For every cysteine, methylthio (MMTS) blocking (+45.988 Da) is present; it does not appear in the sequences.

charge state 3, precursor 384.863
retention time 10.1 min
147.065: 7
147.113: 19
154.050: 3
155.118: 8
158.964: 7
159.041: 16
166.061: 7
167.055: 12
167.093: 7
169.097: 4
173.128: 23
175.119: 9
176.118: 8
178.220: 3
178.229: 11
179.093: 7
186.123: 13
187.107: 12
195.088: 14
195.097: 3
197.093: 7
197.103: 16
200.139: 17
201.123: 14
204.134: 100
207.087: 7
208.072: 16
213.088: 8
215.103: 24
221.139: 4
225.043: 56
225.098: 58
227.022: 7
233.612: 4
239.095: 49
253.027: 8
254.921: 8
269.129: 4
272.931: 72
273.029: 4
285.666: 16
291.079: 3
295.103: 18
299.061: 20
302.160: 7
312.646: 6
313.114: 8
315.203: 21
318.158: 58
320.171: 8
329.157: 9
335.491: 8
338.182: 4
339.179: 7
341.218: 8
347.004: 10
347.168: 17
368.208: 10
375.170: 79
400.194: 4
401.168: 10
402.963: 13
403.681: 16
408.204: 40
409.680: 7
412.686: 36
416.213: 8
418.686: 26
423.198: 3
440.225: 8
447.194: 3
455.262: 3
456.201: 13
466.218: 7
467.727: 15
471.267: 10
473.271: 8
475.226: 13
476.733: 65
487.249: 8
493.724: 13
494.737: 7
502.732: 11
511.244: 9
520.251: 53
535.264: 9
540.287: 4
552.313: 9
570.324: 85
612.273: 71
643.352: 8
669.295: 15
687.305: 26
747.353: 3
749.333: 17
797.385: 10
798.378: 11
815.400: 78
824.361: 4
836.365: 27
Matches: {"LSHGDRAPDGK": 0.99}
Molecular formula: C47H77N17O17
Calculated monoisotopic mass: 1151.5683 Da
Intensity explained: 35%
Bonds covered: 8 of 10
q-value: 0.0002
Protein match: PHD finger protein 3 (Phf3, B2RQG2)
Observed mass: 1151.567 Da
Stretches of unproven order: G4-D5, P8-D9
Ions assigned:
ion	m/z
y2	204.134
y8	815.400
y9++	476.733
y9+++	318.158
y10++	520.251
y8++	408.204
a2	173.128
y1	147.113
y10+++	347.168
y9-H2O++	467.727
b2	201.123
y2-H2O	186.123
b9++	475.226
y2-NH3	187.107
y8-NH3	798.378
y8-H2O	797.385
y10-H2O++	511.244
int(GDR)	329.157
y6	643.352
y4	416.213
b3-H2O	320.171
int(DRAP)	440.225
y5	487.249
b9-H2O++	466.218
b10-H2O++	494.737
b3	338.182
int(GDRA)	400.194

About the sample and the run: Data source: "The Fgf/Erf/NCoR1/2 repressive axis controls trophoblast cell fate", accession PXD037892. Organism(s): Mus musculus. Recorded for this sample: strain: TSGFP trophoblast stem cell line; material: trophoblast stem cells; genotype: Tbl1x-3xFlag overexpression; treatment: PD0325901; dose: 3 µM; extract: anti-FLAG co-immunoprecipitation of nuclear extract, on-bead digest; method: Orbitrap Fusion Lumos. Digestion: trypsin. Fragmentation was done with HCD.